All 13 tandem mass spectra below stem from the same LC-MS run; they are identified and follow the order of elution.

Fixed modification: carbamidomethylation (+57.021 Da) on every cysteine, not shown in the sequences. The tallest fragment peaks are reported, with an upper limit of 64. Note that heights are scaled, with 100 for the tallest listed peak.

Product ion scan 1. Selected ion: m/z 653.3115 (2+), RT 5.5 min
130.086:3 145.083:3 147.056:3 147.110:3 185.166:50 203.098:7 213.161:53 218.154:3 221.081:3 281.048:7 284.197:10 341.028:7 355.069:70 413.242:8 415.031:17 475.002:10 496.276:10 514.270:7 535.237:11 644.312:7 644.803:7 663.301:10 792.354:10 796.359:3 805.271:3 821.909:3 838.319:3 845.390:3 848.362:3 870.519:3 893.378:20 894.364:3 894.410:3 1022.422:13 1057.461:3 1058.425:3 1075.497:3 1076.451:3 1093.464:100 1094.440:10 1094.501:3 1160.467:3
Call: VIAETEQSDDAK [99%]
Chemical formula: C53H88N14O24 | Mass error: -0.9 ppm | Matched intensity: 61% | Residues whose order the peaks leave open: V1-I2, T5-E6, S8-A11
Ions assigned: y10 = 1093.464, b2 = 213.161, a2 = 185.166, y8 = 893.378, y9 = 1022.422, y5 = 535.237, y6 = 663.301, b3 = 284.197, b5-18 = 496.276, b4 = 413.242, precursor-18^2 = 644.312, precursor-17^2 = 644.803, y1-17 = 130.086, y1 = 147.110, y10-17 = 1076.451

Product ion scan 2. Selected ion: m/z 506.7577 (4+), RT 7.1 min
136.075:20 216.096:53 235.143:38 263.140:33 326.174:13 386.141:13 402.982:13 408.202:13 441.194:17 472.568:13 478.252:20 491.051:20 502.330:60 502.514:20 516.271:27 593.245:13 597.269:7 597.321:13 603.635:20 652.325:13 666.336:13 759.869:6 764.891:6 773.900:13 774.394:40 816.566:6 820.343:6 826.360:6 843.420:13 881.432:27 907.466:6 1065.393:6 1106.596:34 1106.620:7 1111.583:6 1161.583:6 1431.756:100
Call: SQYVDPEVPKDQKPHEK [90%]
Chemical formula: C89H138N24O30 | Mass error: +0.3 ppm | Matched intensity: 52% | Residues whose order the peaks leave open: S1-Q2, Y3-V4, P6-V8, P9-K10, D11-K17
Ions assigned: y12 = 1431.756, b2 = 216.096, internal YV-28 = 235.143, y9 = 1106.596, internal YV = 263.140, y13^3 = 516.271, y7 = 881.432, y15^3 = 603.635, immonium Y = 136.075, internal VDPE = 441.194, y13^2 = 773.900, y13-18^2 = 764.891

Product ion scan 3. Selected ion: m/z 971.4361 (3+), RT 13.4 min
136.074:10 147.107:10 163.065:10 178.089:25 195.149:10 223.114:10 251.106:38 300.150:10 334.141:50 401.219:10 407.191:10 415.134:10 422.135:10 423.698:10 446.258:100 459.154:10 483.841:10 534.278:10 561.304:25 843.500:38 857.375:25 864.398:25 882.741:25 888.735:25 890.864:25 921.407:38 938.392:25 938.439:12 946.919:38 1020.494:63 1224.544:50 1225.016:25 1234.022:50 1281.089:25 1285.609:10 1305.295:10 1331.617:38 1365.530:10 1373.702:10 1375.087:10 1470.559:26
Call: YSTIDDNSHADEDTSKLVGSSEDPTTK [90%]
Chemical formula: C119H186N32O53 | Mass error: +0.7 ppm | Matched intensity: 60% | Residues whose order the peaks leave open: Y1-S2, D5-L17, S20-D23, P24-K27
Ions assigned: y4 = 446.258, y10 = 1020.494, b23^2 = 1234.022, b3-18 = 334.141, y23^2 = 1224.544, b2 = 251.106, y9 = 921.407, b17^2 = 946.919, y25^2 = 1331.617, y8 = 864.398, b17-17^2 = 938.392, b23-18^2 = 1225.016, y24^2 = 1281.089, immonium Y = 136.074, y8-18^2 = 423.698, b26-17^2 = 1375.087

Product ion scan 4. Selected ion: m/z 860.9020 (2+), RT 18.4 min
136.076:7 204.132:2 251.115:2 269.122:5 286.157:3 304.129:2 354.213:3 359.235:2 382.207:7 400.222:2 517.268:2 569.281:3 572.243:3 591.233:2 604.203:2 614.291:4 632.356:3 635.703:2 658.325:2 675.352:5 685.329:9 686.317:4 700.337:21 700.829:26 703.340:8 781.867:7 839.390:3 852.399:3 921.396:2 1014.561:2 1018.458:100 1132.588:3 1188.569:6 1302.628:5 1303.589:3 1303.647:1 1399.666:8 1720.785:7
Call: ASYPNGIPECGTDALR [90%]
Chemical formula: C72H113N21O26S | Mass error: +0.5 ppm | Matched intensity: 73% | Residues whose order the peaks leave open: A1-S2, G6-I7, E9-D13, A14-R16
Ions assigned: y9 = 1018.458, y13^2 = 700.337, b7-18 = 685.329, b7 = 703.340, y13 = 1399.666, immonium Y = 136.076, internal PNGI = 382.207, y14^2 = 781.867, precursor = 1720.785, y11 = 1188.569, internal PNG = 269.122, y12 = 1302.628, b7-17 = 686.317, b6-18 = 572.243, precursor-17^2 = 852.399, b3-18 = 304.129, y3 = 359.235, y8 = 921.396

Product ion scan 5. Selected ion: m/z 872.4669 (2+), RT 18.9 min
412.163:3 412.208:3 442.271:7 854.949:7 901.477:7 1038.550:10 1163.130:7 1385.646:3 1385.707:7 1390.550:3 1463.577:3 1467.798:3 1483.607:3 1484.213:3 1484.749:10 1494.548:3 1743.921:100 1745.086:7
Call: YISTQLHDVAGAEVIK [90%]
Chemical formula: C78H126N20O25 | Mass error: -0.6 ppm | Matched intensity: 68% | Residues whose order the peaks leave open: Y1-I2, S3-L6, H7-E13, I15-K16
Ions assigned: precursor = 1743.921, y10 = 1038.550, b14 = 1484.749, b13 = 1385.646, y14 = 1467.798

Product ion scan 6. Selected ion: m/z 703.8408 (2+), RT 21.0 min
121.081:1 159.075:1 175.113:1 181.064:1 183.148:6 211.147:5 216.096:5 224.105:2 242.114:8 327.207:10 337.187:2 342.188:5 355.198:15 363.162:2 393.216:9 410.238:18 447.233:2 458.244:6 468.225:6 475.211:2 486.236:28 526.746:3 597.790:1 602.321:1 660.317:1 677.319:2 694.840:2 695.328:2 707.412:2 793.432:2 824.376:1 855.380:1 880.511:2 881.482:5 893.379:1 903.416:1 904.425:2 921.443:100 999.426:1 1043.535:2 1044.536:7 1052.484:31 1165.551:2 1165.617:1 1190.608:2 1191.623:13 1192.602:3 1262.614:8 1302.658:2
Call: SGPIMPFTEANSR [99%]
Chemical formula: C60H95N17O20S | Mass error: +0.7 ppm | Matched intensity: 66% | Residues whose order the peaks leave open: T8-E9, A10-R13
Ions assigned: y8 = 921.443, y9 = 1052.484, b5 = 486.236, b4 = 355.198, b3 = 242.114, y11 = 1262.614, b5-18 = 468.225, a5 = 458.244, y9^2 = 526.746, b3-18 = 224.105, y4 = 447.233, y6 = 677.319, b4-18 = 337.187, precursor-17^2 = 695.328, precursor-18^2 = 694.840, y8-17 = 904.425, y10 = 1165.551, y12^2 = 660.317, y7 = 824.376, y8-18 = 903.416

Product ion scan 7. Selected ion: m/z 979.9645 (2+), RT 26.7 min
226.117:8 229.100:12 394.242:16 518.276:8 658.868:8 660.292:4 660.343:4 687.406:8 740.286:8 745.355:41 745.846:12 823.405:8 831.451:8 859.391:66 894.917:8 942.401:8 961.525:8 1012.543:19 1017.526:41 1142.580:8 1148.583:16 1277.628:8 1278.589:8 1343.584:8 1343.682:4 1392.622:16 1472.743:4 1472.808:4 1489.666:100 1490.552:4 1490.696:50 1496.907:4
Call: LGAPMPDEMGEVDVIETR [90%]
Chemical formula: C82H135N21O30S2 | Mass error: +1.0 ppm | Matched intensity: 63% | Residues whose order the peaks leave open: L1-G2, P4-M5, G10-E11, V12-R18
Ions assigned: y13 = 1489.666, y15^2 = 859.391, y13^2 = 745.355, y9 = 1017.526, y10 = 1148.583, y12 = 1392.622, internal PM = 229.100, internal GAP = 226.117, y7 = 831.451, y16^2 = 894.917, b9 = 942.401, y11 = 1277.628

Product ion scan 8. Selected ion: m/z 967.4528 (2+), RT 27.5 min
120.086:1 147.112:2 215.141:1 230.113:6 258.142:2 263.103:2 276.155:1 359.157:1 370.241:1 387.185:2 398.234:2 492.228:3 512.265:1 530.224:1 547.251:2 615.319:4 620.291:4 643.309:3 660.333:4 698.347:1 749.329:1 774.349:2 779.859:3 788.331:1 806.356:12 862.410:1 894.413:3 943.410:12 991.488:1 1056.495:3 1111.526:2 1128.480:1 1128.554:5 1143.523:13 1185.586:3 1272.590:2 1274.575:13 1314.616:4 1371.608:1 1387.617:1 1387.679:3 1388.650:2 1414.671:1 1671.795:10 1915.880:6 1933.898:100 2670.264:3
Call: FDLGNLMSLHGEGASEEK [99%]
Chemical formula: C82H128N22O30S | Mass error: +1.2 ppm | Matched intensity: 84% | Residues whose order the peaks leave open: F1-D2, G4-N5, G13-A14, S15-E16
Ions assigned: precursor = 1933.898, y11 = 1143.523, y12 = 1274.575, y8 = 806.356, y9 = 943.410, y16 = 1671.795, b10 = 1128.554, y6 = 620.291, b6 = 660.333, b12 = 1314.616, b6-17 = 643.309, y15^2 = 779.859, y10 = 1056.495, b11 = 1185.586, b17^2 = 894.413, y4 = 492.228, y2-18 = 258.142, b2 = 263.103, b10-17 = 1111.526, b5 = 547.251, b7-17 = 774.349, y1 = 147.112, y3-18 = 387.185, y7 = 749.329, y2 = 276.155, b5-17 = 530.224, y8-18 = 788.331, b9 = 991.488

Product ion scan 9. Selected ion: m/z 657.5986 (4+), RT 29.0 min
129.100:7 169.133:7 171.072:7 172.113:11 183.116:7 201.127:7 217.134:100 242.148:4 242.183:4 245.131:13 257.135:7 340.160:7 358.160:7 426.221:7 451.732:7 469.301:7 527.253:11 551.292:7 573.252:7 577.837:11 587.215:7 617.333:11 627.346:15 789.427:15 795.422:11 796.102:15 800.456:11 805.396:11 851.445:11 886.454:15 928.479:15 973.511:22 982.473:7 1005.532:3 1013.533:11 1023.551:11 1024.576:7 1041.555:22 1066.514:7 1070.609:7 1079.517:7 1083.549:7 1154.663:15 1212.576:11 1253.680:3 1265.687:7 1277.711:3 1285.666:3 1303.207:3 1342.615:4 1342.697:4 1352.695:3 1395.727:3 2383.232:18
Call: MIEDITNLKNLLQQSSTAHETLK [90%]
Chemical formula: C112H191N31O39S | Mass error: +0.6 ppm | Matched intensity: 41% | Residues whose order the peaks leave open: M1-I2, E3-I5, T6-L11, L12-Q14, S16-A18, H19-K23
Ions assigned: a2 = 217.134, y9 = 973.511, y21 = 2383.232, y5 = 627.346, y8 = 886.454, b2 = 245.131, y18^2 = 1013.533, y11-17 = 1212.576, y1-18 = 129.100, internal IED = 358.160, y10-18 = 1083.549, y2-18 = 242.183, y12 = 1342.697, b11 = 1285.666

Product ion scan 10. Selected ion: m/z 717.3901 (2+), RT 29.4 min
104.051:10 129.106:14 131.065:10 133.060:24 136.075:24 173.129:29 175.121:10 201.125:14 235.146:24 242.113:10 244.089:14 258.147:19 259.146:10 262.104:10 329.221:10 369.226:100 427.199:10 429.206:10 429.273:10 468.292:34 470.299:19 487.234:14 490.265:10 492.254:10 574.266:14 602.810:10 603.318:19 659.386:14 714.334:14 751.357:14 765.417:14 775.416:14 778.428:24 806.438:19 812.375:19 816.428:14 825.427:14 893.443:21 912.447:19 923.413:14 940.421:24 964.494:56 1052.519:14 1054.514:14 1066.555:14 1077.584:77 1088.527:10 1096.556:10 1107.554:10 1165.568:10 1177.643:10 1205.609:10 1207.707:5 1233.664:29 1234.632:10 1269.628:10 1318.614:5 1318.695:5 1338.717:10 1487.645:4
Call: SIGVIADFYVPPR [99%]
Chemical formula: C68H104N16O18 | Mass error: -4.0 ppm | Matched intensity: 44% | Residues whose order the peaks leave open: S1-I2, F8-Y9
Ions assigned: y3 = 369.226, y9 = 1077.584, y8 = 964.494, y4 = 468.292, a2 = 173.129, y11 = 1233.664, immonium Y = 136.075, y6 = 778.428, y7 = 893.443, b3 = 258.147, b5 = 470.299, b2 = 201.125, y1 = 175.121

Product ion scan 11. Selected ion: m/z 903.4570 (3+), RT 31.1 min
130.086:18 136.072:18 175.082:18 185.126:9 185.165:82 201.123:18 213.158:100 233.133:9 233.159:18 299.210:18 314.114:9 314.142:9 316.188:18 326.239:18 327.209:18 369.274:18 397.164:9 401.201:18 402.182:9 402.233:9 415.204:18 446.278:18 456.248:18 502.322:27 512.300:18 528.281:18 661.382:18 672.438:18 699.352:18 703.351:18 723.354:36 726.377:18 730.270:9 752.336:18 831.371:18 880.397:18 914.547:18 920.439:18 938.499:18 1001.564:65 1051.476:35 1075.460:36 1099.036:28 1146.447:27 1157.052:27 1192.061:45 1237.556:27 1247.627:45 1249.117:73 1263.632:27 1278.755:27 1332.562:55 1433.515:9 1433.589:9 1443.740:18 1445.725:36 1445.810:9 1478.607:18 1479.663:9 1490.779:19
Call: VLLADPETHWTPTDMSQNAVEILK [90%]
Chemical formula: C120H190N30O39S | Mass error: -1.3 ppm | Matched intensity: 40% | Residues whose order the peaks leave open: V1-L2, A4-D5, P6-T11, P12-T13, D14-M15, Q17-N18, A19-V20, E21-K24
Ions assigned: b2 = 213.158, a2 = 185.165, y9 = 1001.564, y11 = 1247.627, y21^2 = 1192.061, y13 = 1445.725, y19^2 = 1099.036, y4 = 502.322, b11 = 1263.632, y1-17 = 130.086, b3 = 326.239, b5 = 512.300, y6 = 672.438, internal PETHWT = 752.336, y8 = 914.547, b13-18 = 1443.740

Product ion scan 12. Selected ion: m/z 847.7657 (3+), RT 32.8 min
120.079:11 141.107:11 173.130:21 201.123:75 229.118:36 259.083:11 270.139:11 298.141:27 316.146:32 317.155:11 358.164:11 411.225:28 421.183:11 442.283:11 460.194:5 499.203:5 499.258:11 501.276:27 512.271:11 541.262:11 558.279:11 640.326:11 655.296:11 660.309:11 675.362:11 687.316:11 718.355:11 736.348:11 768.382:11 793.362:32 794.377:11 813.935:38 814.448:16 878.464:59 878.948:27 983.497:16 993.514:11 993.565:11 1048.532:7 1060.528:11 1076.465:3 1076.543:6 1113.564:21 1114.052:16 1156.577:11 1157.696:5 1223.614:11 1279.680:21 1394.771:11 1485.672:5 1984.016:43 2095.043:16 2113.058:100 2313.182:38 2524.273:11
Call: DLSIEEVESFIGQTNKHLPQEK [90%]
Chemical formula: C111H177N29O39 | Mass error: -0.2 ppm | Matched intensity: 64% | Residues whose order the peaks leave open: D1-L2, S9-I11, G12-T14, N15-L18, P19-K22
Ions assigned: y18 = 2113.058, a2 = 201.123, y15^2 = 878.464, y17 = 1984.016, y20 = 2313.182, y14^2 = 813.935, b2 = 229.118, b3 = 316.146, b4-18 = 411.225, b3-18 = 298.141, y4 = 501.276, y19^2 = 1113.564, y11 = 1279.680, y17-18^2 = 983.497, y18-18 = 2095.043, y8 = 993.565, immonium F = 120.079, internal EEV = 358.164, b5 = 558.279, b6 = 687.316, b7-18 = 768.382, b19-18^2 = 1060.528, y18-17^2 = 1048.532

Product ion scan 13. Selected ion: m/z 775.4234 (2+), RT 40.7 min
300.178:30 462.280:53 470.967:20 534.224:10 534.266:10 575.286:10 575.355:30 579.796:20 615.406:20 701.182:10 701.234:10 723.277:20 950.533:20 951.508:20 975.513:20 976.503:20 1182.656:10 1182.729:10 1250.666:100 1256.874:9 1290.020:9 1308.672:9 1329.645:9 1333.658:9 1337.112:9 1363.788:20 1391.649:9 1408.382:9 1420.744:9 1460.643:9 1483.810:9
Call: WLFSQLEAIFPAK [90%]
Chemical formula: C77H112N16O18 | Mass error: -1.2 ppm | Matched intensity: 38% | Residues whose order the peaks leave open: F3-S4, Q5-A8, F10-K13
Ions assigned: y11 = 1250.666, y4 = 462.280, y5 = 575.355, y12 = 1363.788, b4 = 534.266

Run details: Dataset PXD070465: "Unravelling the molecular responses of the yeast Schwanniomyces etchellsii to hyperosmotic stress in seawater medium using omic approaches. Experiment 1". The sample: organism: Schwanniomyces etchellsii; strain: CECT 11406; material: yeast cells. The proteins underwent trypsin digestion. Mass spectrometer: TripleTOF 6600+.